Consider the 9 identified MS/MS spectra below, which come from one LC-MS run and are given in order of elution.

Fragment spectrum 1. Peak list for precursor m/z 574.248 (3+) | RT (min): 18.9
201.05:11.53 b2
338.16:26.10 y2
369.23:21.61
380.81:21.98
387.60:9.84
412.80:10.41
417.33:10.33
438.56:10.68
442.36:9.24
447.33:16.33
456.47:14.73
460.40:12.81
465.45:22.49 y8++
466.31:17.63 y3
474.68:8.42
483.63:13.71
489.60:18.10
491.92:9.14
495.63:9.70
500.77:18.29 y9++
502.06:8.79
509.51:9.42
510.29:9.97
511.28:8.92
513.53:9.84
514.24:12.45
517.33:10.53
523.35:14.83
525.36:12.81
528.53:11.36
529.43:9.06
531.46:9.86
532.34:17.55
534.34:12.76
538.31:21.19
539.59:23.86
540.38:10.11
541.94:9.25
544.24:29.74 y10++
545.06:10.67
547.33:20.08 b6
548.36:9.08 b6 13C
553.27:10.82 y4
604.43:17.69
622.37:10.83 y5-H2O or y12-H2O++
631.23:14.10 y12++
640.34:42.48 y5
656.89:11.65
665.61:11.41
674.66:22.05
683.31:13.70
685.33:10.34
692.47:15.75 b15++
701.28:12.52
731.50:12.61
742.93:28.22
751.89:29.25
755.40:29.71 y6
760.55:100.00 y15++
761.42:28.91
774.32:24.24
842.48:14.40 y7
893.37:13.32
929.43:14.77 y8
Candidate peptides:
1. AETASSSSASSDSSQYR 99%
Molecular formula: C66H105N21O33

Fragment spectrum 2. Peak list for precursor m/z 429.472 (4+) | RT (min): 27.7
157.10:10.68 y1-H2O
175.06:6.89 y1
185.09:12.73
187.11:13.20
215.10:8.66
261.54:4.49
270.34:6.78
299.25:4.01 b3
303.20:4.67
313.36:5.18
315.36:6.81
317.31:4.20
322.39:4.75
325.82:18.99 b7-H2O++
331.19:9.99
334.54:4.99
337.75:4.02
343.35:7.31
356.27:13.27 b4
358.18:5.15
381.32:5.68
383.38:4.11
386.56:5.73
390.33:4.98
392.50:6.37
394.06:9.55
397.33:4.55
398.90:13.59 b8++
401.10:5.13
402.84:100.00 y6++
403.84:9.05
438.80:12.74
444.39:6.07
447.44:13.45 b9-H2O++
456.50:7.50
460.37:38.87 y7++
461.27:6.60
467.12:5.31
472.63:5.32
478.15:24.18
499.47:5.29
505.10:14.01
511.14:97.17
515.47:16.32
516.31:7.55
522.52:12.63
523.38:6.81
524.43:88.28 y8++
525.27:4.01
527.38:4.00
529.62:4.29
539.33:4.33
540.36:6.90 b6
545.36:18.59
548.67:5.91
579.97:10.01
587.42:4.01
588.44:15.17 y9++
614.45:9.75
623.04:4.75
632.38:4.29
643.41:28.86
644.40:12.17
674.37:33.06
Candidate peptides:
1. KGLGPSQQDPNRFDR 99%
Molecular formula: C72H115N25O24

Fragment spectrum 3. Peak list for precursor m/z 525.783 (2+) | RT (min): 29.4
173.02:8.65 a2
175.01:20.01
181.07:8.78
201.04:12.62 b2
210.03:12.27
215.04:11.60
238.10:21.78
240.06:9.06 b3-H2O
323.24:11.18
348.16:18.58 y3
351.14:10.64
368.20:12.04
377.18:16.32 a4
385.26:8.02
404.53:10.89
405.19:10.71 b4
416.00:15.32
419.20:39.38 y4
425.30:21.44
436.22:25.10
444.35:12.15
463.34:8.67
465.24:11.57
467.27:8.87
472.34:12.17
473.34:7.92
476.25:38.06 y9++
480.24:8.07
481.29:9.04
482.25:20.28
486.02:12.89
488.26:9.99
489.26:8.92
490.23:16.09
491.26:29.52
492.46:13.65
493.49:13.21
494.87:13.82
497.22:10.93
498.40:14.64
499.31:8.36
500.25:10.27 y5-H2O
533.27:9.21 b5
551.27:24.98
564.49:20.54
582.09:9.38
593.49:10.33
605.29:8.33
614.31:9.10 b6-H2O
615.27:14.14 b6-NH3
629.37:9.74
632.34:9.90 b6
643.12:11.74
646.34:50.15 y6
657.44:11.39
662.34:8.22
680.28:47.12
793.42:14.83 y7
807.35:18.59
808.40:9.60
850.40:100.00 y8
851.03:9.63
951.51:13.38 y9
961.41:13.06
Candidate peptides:
1. VTGFQVANSK 99%
Molecular formula: C46H75N13O15

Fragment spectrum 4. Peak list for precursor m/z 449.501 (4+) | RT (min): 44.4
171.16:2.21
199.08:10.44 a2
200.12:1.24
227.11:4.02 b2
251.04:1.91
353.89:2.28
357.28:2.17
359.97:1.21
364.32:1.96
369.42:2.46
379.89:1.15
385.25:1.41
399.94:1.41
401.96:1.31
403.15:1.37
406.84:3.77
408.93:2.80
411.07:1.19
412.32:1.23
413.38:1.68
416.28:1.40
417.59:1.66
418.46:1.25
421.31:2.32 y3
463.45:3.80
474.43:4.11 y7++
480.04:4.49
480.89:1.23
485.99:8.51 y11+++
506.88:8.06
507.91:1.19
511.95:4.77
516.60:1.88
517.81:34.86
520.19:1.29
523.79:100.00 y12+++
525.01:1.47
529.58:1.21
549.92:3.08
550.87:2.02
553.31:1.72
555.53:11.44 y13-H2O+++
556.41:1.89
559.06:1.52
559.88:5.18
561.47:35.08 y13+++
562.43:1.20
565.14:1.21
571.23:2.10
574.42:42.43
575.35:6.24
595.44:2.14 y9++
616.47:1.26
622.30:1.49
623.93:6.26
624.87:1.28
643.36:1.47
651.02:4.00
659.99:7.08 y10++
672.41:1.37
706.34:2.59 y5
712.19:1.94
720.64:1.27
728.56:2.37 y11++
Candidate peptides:
1. LLLHENQLQWVHHK 90%
Molecular formula: C83H127N25O20

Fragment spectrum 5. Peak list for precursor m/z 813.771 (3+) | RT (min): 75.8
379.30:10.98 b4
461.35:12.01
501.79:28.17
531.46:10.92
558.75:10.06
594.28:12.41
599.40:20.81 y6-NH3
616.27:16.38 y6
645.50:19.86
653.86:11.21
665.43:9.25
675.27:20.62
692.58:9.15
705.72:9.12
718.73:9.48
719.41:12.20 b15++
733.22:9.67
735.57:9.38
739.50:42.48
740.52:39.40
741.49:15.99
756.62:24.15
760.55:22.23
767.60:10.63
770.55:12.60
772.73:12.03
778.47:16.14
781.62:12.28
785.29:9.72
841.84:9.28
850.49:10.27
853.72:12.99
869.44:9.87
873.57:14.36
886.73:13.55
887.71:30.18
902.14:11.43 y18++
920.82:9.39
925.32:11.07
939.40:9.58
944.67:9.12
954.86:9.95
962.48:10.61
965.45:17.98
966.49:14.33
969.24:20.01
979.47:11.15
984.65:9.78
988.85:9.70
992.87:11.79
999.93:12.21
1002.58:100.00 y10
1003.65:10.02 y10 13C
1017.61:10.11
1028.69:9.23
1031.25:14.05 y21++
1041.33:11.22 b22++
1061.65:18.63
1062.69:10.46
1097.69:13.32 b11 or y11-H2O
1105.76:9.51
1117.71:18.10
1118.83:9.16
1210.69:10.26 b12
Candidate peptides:
1. (pyro)-QPAVGSNSPLYLGGIPTSTGLSALR 90%
Molecular formula: C108H175N29O35

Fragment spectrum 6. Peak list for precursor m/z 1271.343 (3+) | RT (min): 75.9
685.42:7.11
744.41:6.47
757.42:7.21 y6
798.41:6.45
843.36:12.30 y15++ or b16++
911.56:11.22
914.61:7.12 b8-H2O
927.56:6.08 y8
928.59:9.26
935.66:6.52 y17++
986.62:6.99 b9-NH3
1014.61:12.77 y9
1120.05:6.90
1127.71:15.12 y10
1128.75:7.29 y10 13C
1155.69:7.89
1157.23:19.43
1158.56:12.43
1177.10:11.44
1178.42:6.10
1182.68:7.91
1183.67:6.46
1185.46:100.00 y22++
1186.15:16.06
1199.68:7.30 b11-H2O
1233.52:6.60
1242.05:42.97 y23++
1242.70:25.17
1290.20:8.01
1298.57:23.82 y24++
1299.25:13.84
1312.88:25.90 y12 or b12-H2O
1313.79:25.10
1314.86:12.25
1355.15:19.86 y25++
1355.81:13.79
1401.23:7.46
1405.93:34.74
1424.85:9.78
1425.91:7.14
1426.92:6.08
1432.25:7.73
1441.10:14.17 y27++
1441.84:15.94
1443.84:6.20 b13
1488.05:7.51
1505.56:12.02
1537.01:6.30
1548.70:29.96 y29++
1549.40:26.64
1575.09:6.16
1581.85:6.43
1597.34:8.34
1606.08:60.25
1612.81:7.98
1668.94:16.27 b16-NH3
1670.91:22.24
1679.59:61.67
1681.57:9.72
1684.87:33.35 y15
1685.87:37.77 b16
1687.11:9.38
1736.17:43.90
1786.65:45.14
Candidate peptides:
1. QLTIFNSQATIIIGGKEQGQPFQGQLSGLYYNGLK 90%
Molecular formula: C173H271N45O52

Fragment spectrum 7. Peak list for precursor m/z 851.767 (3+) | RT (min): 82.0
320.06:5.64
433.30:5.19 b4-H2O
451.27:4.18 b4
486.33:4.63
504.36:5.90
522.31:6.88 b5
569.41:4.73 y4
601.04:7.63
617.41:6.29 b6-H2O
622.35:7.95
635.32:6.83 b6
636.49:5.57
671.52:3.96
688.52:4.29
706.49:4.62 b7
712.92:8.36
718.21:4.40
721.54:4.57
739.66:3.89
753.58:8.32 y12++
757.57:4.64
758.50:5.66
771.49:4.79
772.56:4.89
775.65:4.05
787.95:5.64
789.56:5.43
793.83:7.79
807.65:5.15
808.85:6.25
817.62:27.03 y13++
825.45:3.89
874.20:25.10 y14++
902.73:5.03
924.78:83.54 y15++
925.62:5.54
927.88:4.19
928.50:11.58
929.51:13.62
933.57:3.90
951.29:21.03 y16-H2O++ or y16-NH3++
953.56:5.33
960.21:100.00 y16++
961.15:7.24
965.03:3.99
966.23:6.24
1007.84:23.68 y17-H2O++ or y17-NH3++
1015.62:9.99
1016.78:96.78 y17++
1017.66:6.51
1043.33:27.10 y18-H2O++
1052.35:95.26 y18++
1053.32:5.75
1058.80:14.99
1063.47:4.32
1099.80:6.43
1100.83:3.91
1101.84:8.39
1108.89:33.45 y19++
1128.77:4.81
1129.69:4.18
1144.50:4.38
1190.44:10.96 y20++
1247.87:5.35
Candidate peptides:
1. SSYLALATLQAYASM(ox)HLFFQFK 99%
Molecular formula: C121H177N27O32S

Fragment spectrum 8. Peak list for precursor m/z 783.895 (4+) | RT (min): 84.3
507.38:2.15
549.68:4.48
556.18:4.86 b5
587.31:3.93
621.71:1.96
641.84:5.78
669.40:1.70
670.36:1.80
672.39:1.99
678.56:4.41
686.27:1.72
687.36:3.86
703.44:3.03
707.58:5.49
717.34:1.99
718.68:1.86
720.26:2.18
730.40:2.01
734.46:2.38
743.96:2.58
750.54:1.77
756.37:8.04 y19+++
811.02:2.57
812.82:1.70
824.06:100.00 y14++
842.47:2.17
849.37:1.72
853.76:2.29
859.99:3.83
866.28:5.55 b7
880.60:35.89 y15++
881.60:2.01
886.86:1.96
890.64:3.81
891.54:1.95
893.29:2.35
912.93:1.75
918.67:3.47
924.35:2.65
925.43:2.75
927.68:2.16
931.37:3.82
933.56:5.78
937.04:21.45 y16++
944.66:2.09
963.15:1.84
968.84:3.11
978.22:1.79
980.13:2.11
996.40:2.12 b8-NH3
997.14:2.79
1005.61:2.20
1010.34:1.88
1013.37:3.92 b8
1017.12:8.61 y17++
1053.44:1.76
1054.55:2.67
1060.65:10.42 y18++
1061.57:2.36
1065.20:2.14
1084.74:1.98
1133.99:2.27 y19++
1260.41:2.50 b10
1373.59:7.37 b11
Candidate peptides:
1. NNIDVFYFSC(cam)LIPLNVLFVEDGKMER 90%
Molecular formula: C143H218N34O41S2

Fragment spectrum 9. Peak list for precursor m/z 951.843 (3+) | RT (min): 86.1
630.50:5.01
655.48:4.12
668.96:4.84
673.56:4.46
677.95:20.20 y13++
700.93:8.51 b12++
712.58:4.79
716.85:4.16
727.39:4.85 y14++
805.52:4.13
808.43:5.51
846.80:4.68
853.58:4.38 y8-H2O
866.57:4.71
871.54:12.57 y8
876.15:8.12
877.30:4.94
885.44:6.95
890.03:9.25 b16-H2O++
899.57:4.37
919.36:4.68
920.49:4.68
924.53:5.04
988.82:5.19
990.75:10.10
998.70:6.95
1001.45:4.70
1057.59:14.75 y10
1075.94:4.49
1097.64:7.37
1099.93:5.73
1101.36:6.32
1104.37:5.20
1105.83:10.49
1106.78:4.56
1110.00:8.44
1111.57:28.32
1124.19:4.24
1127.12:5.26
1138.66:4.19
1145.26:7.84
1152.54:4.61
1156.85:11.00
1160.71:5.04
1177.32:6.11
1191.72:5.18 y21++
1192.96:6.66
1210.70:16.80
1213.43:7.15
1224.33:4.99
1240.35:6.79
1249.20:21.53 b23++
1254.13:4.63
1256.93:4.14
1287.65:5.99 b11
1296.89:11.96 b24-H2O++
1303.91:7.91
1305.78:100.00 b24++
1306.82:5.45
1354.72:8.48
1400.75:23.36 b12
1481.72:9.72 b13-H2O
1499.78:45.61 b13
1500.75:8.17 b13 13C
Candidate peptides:
1. SLGLTGYDFFWIVPSLVSGNTELIPK 90%
Molecular formula: C136H205N29O38

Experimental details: The study covers Mus musculus and Rattus norvegicus. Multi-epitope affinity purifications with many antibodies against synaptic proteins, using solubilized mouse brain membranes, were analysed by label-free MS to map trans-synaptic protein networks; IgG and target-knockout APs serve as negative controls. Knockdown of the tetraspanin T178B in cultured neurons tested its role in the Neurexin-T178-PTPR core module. Sample details: material: brain membrane fraction; treatment: affinity purification with anti-NRX1-3; method: Orbitrap Elite, CID top10. Proteolytic enzyme: trypsin. Fragmentation: CID. Fragment masses are of low resolution, good to about 0.5 m/z.